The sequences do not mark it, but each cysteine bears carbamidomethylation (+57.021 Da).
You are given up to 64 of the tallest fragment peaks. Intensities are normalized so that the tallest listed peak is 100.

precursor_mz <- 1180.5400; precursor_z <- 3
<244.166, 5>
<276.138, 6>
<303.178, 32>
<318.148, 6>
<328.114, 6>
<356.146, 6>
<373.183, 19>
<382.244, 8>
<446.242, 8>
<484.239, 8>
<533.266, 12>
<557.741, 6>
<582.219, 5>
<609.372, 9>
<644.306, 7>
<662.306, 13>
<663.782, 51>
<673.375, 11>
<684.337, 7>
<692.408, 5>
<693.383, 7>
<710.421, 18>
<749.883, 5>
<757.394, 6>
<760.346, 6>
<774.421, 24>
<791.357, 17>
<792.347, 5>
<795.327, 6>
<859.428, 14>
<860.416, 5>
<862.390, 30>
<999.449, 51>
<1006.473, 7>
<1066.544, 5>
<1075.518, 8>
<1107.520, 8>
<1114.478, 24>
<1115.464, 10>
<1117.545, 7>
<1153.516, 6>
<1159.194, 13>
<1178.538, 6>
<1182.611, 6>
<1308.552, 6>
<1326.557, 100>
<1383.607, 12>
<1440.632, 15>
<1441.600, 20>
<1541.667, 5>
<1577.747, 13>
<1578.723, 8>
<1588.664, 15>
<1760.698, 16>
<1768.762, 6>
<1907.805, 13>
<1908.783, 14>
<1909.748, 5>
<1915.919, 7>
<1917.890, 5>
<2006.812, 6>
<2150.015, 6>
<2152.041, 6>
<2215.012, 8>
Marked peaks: 303.178 y2 +QR; 533.266 y4 +TE; 662.306 y5 +E; 791.357 y6 +E; 862.390 y7 +A; 999.449 y8 +H; 1114.478 y9 +D; 557.741 y9++; 1326.557 y11 +PD; 663.782 y11++; 1441.600 y12 +D; 1588.664 y13 +F; 1760.698 y15 +GD; 1907.805 y16 +F; 2006.812 y17 +V; 1383.607 y23++; 276.138 b2 +KM[Oxidation]; 446.242 b4 +GI; 673.375 b6 +NL; 774.421 b7 +T; 1107.520 b19++; 644.306 y5-H2O; 1308.552 y11-H2O; 382.244 b4-CH4SO; 609.372 b6-CH4SO; 710.421 b7-CH4SO; 757.394 b7-NH3; 318.148 int. M[Oxidation]GI; 328.114 int. DPD; 356.146 int. PEE; 484.239 int. PEEK
Candidates:
1. KM[Oxidation]GINLTPEEKFEVFGDFDPDDHAEETEQR, confident, 99%
Modifications: oxidation on M2 | Precursor error: +4.2 ppm | Cleavages seen: 17 of 29 | Neutral mass: 3538.598 Da | Order not shown by the fragments: K1-M2, G3-I4, N5-L6, P8-E13, G16-D17, P20-D21, T27-E28, Q29-R30

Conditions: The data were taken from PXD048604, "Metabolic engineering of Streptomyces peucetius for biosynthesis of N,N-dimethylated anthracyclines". Derived from Streptomyces peucetius subsp. caesius. enzyme=trypsin. Tandem mass spectra were obtained on Q Exactive HF by means of HCD fragmentation.